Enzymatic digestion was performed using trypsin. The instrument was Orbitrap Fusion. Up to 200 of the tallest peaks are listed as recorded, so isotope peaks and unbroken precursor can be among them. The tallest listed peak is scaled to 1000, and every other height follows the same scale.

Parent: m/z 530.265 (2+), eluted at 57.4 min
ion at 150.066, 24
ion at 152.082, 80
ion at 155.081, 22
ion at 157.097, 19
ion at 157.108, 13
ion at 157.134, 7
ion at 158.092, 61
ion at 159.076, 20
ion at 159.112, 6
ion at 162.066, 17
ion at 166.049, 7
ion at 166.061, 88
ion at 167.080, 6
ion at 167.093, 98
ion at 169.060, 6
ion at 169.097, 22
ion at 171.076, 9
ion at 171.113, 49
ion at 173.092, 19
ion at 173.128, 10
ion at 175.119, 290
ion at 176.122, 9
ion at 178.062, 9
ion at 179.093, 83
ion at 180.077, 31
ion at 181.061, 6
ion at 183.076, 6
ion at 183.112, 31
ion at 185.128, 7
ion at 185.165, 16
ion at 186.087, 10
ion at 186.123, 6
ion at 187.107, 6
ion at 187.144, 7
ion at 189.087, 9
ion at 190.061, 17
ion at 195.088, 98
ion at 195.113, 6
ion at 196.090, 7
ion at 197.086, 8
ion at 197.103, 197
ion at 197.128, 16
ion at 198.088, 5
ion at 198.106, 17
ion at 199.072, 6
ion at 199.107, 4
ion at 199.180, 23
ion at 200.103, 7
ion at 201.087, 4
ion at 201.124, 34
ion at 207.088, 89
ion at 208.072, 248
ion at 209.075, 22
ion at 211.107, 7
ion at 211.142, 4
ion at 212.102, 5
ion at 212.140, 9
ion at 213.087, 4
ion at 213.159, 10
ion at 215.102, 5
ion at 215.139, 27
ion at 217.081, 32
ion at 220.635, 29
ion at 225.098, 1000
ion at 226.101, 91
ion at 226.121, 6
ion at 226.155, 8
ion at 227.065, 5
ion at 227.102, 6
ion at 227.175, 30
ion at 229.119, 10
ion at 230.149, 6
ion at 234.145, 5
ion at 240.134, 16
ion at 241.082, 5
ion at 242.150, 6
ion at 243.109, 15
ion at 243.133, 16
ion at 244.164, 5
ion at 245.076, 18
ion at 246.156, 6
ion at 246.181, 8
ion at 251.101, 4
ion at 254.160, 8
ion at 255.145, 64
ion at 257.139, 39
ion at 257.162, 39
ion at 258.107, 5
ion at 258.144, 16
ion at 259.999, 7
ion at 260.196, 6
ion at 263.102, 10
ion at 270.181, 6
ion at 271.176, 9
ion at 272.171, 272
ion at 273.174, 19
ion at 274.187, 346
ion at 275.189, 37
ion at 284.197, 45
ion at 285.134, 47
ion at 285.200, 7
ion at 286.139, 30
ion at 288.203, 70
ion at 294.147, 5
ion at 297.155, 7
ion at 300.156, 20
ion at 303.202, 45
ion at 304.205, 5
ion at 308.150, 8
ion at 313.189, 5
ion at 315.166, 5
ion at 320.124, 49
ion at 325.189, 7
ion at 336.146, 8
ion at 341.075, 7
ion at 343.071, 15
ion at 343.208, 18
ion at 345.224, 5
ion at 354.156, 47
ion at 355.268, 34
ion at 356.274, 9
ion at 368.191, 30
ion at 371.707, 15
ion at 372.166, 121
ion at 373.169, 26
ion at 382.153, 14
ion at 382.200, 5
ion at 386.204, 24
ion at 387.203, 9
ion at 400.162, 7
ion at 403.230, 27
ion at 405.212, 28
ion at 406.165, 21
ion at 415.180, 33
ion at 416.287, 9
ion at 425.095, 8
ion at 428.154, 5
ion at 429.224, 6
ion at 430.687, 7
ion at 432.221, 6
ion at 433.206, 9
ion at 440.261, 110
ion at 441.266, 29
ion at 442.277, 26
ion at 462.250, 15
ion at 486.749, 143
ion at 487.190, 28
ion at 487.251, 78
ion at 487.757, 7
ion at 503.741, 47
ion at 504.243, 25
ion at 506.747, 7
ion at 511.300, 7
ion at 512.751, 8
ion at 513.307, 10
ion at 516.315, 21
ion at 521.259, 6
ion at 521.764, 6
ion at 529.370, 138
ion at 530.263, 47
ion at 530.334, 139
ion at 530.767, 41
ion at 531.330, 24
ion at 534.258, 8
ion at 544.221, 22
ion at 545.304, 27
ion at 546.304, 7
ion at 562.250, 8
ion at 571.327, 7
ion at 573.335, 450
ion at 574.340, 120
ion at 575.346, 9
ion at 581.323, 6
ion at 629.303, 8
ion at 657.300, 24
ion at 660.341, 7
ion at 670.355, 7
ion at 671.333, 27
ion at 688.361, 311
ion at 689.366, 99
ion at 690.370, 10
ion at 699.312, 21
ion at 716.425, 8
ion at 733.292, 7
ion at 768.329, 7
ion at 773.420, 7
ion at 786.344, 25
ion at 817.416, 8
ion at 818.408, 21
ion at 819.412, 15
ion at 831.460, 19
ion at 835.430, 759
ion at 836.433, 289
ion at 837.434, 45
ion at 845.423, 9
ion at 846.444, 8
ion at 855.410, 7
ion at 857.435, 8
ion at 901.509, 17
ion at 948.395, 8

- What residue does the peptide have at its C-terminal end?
  R (arginine).

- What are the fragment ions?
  [(225.098, "b2"), (835.430, "y7"), (573.335, "y5"), (274.187, "y2"), (688.361, "y6"), (175.119, "y1"), (836.433, "y7 13C"), (197.103, "a2"), (486.749, "y8²⁺"), (372.166, "b3"), (574.340, "y5 13C"), (689.366, "y6 13C"), (226.101, "b2 13C"), (207.088, "b2-H2O"), (487.251, "y8²⁺ 13C"), (158.092, "y1-NH3"), (171.113, "internal-GI"), (320.124, "internal-FDG"), (354.156, "b3-H2O"), (285.134, "internal-HF"), (530.263, "prec²⁺"), (837.434, "y7 13C2"), (530.767, "prec²⁺ 13C"), (257.162, "y2-NH3"), (257.139, "internal-HF-CO"), (275.189, "y2 13C"), (201.124, "internal-EV-CO"), (415.180, "internal-DGIE"), (286.139, "internal-DGI"), (487.190, "b4"), (671.333, "y6-NH3"), (215.139, "internal-IE-CO"), (403.230, "y3"), (373.169, "b3 13C"), (786.344, "b7"), (657.300, "b6"), (386.204, "y3-NH3"), (516.315, "y4"), (818.408, "y7-NH3"), (300.156, "internal-GIE"), (198.106, "a2 13C"), (243.133, "internal-IE"), (258.144, "internal-HF-CO 13C"), (819.412, "y7-NH3 13C"), (157.108, "y1-H2O"), (690.370, "y6 13C2"), (263.102, "internal-FD"), (229.119, "internal-EV"), (387.203, "y3-NH3 13C"), (433.206, "internal-FDGI"), (575.346, "y5 13C2"), (176.122, "y1 13C"), (629.303, "a6"), (817.416, "y7-H2O"), (487.757, "y8²⁺ 13C2"), (400.162, "internal-HFD"), (211.107, "internal-EV-H2O"), (768.329, "b7-H2O"), (670.355, "y6-H2O"), (521.764, "prec-H2O²⁺ 13C"), (521.259, "prec-H2O²⁺"), (199.107, "a2 13C2")]

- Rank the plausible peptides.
  SHFDGIEVR
Estimated probability: 99%